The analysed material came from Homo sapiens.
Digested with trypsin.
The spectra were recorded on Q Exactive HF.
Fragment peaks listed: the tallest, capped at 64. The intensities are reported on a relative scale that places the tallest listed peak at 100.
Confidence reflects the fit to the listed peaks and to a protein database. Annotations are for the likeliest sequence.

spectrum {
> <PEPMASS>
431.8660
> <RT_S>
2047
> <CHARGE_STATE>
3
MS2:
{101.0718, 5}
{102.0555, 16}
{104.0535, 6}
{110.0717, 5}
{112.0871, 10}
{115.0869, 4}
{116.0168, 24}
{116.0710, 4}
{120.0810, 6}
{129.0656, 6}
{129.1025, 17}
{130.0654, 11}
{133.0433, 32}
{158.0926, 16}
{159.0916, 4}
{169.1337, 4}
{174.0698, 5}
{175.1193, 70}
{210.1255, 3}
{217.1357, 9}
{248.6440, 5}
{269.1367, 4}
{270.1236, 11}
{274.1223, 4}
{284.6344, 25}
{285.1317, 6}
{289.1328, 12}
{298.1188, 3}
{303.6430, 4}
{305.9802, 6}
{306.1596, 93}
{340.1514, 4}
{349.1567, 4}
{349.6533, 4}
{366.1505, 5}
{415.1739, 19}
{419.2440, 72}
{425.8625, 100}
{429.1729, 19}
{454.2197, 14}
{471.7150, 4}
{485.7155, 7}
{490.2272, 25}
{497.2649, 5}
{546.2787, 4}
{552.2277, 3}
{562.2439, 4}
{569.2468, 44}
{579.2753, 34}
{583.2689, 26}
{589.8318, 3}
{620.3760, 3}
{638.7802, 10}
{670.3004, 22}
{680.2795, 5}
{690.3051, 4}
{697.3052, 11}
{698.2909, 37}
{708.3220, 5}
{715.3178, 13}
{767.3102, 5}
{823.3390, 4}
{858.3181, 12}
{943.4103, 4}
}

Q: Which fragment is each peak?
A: 425.8625 [precursor-H2O^3], 306.1596 [y2], 419.2440 [y3], 175.1193 [y1], 569.2468 [b4-NH3], 698.2909 [b5-NH3], 579.2753 [y4], 133.0433 [immonium C(cam)], 583.2689 [y8^2], 284.6344 [b4-H2O^2], 490.2272 [y7^2], 429.1729 [b6-H2O^2], 158.0926 [y1-NH3], 102.0555 [immonium E], 454.2197 [b3-NH3], 715.3178 [b5], 858.3181 [b6-NH3], 289.1328 [y2-NH3], 697.3052 [b5-H2O], 112.0871 [immonium R-NH3], 485.7155 [b7-H2O^2], 104.0535 [immonium M], 708.3220 [y5], 101.0718 [a1], 562.2439 [y4-NH3], 349.1567 [b5-H2O^2], 274.1223 [internal C[+57.0215]L], 690.3051 [y5-H2O], 823.3390 [y6], 159.0916 [immonium W], 298.1188 [b2-NH3], 210.1255 [y3^2]

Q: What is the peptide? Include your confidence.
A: QWRDEC[+57.0215]LMR, very high

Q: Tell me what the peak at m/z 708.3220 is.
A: That's y5 at m/z 708.3220, in other words the last 5 residues (ECLMR), charge 1+.

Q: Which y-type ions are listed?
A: y1, y2, y3, y4, y5, y6, y7 and y8.

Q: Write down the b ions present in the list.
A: b5.

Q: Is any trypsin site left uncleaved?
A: Yes, 1; the enzyme did not cut after R3.